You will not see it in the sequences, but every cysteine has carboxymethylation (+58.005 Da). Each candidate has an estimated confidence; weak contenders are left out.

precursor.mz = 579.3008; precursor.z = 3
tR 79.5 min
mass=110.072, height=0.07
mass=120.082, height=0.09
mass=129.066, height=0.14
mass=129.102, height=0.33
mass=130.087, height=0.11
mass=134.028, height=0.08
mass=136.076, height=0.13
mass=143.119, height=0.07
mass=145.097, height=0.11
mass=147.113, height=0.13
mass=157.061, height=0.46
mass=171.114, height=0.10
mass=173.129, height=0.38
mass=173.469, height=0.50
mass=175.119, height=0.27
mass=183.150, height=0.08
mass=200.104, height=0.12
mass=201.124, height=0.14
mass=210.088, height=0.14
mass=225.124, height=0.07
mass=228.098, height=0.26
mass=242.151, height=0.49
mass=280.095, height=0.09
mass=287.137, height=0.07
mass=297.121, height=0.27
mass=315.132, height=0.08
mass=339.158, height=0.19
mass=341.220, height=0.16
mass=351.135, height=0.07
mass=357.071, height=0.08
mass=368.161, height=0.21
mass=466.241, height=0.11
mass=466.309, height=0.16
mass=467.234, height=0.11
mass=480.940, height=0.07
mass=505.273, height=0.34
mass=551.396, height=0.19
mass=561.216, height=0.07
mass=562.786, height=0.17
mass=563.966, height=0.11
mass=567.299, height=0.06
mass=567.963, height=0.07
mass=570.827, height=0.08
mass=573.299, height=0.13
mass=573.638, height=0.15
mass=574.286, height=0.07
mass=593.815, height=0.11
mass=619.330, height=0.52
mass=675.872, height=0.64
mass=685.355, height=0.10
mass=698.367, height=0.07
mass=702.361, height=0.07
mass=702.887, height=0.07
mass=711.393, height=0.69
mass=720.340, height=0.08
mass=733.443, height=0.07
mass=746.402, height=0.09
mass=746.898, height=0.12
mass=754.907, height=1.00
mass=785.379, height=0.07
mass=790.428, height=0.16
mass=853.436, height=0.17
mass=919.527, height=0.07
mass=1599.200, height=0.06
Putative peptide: [Formyl]-QASALIDRPAPHFER
ID confidence: 90%
Modified residues: formylation on the N-terminus
Chemical formula: C76H118N24O23
Calculated mass: 1734.8802 Da
Error: +0.2 ppm
Explained intensity: 57%
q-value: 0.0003
Neutral mass: 1734.881 Da
Residues the ladder does not order: P9-A10, P11-E14
Identified fragments: 110.072 (imm H), 120.082 (imm F), 129.066 (a_1), 157.061 (b_1), 175.119 (y_1), 200.104 (a_2), 210.088 (b_2-H2O), 228.098 (b_2), 287.137 (a_3), 297.121 (b_3-H2O), 315.132 (b_3), 368.161 (b_4-H2O), 505.273 (y_8^2+), 562.786 (y_9^2+), 573.299 (p-H2O^3+), 573.638 (p-NH3^3+), 619.330 (y_10^2+), 675.872 (y_11^2+), 685.355 (y_5), 702.887 (y_12-NH3^2+), 711.393 (y_12^2+), 746.402 (y_13-NH3^2+), 746.898 (y_13-NH3^2+ M+1), 754.907 (y_13^2+), 790.428 (y_14^2+), 853.436 (y_7)

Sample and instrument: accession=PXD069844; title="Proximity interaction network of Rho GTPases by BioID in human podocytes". The specimen is from Homo sapiens. Sample conditions: material: immortalized podocytes, streptavidin pulldown; treatment: BioID bait Rac1; genotype: wild type. The peptides come from proteins digested with trypsin. The mass spectrometer was Orbitrap Fusion.